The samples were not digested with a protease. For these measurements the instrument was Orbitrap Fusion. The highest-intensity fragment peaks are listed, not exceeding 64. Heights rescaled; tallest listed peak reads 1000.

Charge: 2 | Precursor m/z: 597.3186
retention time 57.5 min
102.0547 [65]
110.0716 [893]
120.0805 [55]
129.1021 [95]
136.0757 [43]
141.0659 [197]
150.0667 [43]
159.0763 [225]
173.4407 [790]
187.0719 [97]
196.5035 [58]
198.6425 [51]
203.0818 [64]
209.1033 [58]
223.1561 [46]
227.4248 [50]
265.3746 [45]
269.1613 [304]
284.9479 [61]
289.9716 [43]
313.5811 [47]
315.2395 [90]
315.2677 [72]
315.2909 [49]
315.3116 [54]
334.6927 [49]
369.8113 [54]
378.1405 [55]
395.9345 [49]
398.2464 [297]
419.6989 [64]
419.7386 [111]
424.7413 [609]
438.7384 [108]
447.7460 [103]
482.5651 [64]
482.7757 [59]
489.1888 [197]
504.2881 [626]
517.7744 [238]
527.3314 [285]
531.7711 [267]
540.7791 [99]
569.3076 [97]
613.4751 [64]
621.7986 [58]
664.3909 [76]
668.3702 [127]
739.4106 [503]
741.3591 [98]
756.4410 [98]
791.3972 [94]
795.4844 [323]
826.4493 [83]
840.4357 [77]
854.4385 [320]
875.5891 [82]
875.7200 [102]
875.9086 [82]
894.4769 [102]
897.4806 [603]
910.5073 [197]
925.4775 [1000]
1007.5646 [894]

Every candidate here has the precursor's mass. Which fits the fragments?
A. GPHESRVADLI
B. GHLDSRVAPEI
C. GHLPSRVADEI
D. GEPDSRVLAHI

D - GEPDSRVLAHI.

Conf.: almost certain
Identified fragments: b(9) = 925.48, y(9) = 1007.56, imm H = 110.07, y(9)^2 = 504.29, a(9) = 897.48, y(7) = 795.48, b(8) = 854.44, y(2) = 269.16, y(7)^2 = 398.25, b(10)^2 = 531.77, a(2) = 159.08, y(8) = 910.51, internal-PDSRVL = 668.37, b(7) = 741.36, b(2) = 187.07, a(8) = 826.45, imm E = 102.05, internal-AH = 209.10